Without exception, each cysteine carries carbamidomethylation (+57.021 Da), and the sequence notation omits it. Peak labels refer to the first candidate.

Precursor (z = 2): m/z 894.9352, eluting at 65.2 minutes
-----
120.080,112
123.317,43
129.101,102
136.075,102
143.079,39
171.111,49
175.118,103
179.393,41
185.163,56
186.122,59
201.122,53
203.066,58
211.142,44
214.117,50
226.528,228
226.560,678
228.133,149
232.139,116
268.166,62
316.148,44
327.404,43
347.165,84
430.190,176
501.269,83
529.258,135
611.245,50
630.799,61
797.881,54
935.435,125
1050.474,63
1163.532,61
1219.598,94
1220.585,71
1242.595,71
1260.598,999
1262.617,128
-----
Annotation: 175.12 (y1); 232.14 (y2); 347.17 (y3); 935.44 (y9); 1260.60 (y12); 630.80 (y12^2); 203.07 (b2); 316.15 (b3); 430.19 (b4); 529.26 (b5); 1242.60 (y12-H2O); 186.12 (int. NV-CO); 211.14 (int. PL); 214.12 (int. NV); 228.13 (int. LN)
Possible sequences:
1. SDLNVPLDGTTITDDGR (almost certain, 99%)
Formula: C73H121N21O31 | Calculated monoisotopic mass: 1787.8537 Da | Error: +1.2 ppm | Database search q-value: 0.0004

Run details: The protease used was trypsin. These spectra were measured on Orbitrap Exploris 480.